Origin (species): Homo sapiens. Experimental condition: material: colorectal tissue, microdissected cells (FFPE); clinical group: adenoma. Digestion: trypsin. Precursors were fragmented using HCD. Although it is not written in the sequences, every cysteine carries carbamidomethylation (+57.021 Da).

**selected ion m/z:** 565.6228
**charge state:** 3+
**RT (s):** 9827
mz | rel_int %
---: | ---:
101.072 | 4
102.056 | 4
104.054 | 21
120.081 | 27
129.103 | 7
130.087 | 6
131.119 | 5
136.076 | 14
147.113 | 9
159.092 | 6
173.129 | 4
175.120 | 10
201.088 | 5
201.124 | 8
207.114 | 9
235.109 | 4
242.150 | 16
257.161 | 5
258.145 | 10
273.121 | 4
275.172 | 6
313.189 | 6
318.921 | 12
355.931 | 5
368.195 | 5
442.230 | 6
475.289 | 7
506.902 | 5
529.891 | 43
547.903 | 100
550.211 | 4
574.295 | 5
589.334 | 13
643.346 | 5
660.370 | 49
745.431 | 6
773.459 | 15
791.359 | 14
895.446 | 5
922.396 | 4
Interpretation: LQAEFSDMIANSLQK
Confidence in the match: very high, 99%
Mods: none
Mass error: +7.1 ppm
Explained intensity: 55%
Bond coverage: 10 of 14
Organism: Homo sapiens
Measured neutral mass: 1693.847 Da
Explained peaks: 101.07 [imm. Q]; 102.06 [imm. E]; 104.05 [imm. M]; 120.08 [imm. F]; 129.10 [y1-H2O+]; 130.09 [y1-NH3+]; 147.11 [y1+]; 173.13 [internal SL-CO]; 201.09 [internal AE]; 201.12 [internal SL]; 207.11 [internal FS-CO]; 235.11 [internal FS]; 242.15 [b2+]; 257.16 [y2-H2O+]; 258.15 [y2-NH3+]; 273.12 [internal ANS]; 275.17 [y2+]; 313.19 [b3+]; 442.23 [b4+]; 475.29 [y4+]; 589.33 [y5+]; 643.35 [y6-NH3+]; 660.37 [y6+]; 773.46 [y7+]; 791.36 [b7+]; 922.40 [b8+]